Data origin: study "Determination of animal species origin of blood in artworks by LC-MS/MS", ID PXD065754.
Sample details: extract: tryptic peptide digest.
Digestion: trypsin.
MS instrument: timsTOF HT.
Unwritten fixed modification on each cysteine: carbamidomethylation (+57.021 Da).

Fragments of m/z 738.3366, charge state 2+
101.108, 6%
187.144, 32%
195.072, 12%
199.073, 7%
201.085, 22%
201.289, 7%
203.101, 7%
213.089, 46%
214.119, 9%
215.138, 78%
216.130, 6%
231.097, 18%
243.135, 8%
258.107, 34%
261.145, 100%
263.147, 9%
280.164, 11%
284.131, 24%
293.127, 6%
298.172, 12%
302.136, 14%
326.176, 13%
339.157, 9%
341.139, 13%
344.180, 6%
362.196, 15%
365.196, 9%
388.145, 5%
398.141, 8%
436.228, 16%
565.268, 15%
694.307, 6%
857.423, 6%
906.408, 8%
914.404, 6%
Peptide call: IGGHAEEYGAETLE, 0.99
Molecular formula: C63H94N16O25
Monoisotopic mass: 1474.6576 Da
Precursor error: +0.7 ppm
Bond coverage: 7 of 13
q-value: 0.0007
Cleavage: one end was not made by the enzyme
Fragment assignments: 243.135 [y2-H2O], 258.107 [internal GAE], 261.145 [y2], 302.136 [internal AET], 344.180 [y3-H2O], 362.196 [y3], 365.196 [b4], 436.228 [b5], 565.268 [b6], 694.307 [b7], 914.404 [b9]